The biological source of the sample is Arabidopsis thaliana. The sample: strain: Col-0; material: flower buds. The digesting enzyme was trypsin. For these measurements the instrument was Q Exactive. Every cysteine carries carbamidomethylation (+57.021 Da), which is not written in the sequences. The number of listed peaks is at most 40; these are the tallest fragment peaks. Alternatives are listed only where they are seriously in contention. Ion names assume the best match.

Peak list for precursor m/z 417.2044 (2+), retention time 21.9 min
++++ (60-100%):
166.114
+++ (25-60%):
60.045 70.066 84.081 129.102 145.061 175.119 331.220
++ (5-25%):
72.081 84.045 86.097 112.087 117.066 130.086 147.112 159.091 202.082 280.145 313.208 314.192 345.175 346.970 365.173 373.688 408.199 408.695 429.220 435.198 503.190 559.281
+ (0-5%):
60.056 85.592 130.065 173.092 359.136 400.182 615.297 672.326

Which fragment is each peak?
175.119 y1 +R, 331.220 y2 +R, 345.175 y5++ +GWD, 373.688 y6++ +G, 145.061 b2 +SG, 202.082 b3 +G, 503.190 b5 +WD, 313.208 y2-H2O, 314.192 y2-NH3, 429.220 y3-NH3, 615.297 y4-NH3, 672.326 y5-NH3, 365.173 y6-NH3++, 60.045 a1, 117.066 a2, 408.199 precursor-H2O++, 408.695 precursor-NH3++, 359.136 int GWD, 112.087 Imm-R-NH3, 159.091 Imm-W

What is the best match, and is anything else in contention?
SGGWDRR - fairly high, 95%

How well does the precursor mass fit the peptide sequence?
Calc. m/z 417.2043, error +0.3 ppm.

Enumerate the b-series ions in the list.
b2, b3 and b5.

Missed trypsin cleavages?
1 altogether: after R6.

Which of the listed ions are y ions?
y1, y2, y5 and y6.